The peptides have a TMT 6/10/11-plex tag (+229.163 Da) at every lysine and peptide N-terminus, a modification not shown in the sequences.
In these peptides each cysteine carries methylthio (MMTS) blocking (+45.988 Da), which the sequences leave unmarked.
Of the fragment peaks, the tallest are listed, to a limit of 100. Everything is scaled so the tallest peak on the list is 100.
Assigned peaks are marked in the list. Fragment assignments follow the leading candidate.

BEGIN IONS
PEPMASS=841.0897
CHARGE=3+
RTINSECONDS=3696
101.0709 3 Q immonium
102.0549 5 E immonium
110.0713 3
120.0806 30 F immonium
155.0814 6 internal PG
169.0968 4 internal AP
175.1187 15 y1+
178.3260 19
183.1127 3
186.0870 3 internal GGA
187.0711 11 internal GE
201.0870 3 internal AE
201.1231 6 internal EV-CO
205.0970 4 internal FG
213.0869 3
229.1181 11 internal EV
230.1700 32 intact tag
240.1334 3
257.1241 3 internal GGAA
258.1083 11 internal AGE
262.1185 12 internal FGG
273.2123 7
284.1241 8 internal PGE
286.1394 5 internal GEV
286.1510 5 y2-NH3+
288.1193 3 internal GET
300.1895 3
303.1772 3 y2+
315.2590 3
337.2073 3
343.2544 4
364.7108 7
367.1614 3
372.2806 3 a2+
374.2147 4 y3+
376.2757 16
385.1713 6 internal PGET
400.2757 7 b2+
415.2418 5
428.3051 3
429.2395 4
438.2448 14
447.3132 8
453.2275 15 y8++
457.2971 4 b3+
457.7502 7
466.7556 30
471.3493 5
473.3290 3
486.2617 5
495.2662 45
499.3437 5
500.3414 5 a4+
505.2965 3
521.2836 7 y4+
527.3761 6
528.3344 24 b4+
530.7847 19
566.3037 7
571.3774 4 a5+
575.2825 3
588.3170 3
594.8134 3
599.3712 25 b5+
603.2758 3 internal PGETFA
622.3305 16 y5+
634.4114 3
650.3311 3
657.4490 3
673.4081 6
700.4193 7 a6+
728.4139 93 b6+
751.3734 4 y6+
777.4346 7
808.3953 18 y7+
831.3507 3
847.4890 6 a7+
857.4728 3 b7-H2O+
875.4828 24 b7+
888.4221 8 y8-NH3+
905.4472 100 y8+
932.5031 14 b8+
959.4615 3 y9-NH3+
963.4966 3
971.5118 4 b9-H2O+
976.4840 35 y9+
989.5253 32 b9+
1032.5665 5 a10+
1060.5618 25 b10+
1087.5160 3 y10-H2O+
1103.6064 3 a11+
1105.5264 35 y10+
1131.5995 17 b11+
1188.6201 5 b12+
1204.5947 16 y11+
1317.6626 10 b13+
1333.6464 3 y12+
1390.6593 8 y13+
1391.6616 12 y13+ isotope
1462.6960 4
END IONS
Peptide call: GLGAAEFGGAAGEVEAPGETFAQR
P(correct): 99%
PTMs: only the fixed ones
Molecular formula: C107[13C]4H170N29[15N]O37
Calculated monoisotopic mass: 2520.2448 Da
Matched intensity: 73%
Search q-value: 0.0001
Protein: Polymerase (RNA) II (DNA directed) polypeptide M (Polr2m, A0A3B2WBC6)
Protein positions: 51-74
Order not fixed by the main ion series: G1-L2

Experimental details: The sample derives from Mus musculus. Sample conditions: strain: C57BL/6J; material: quadriceps muscle; extract: TiO2 phosphopeptide enrichment (acetyl-lysine flow-through); sex: male; mixed groups: young, aged, aged + Corylin, pooled reference. Peptides were generated by digestion with trypsin. Instrument: Orbitrap Fusion Lumos.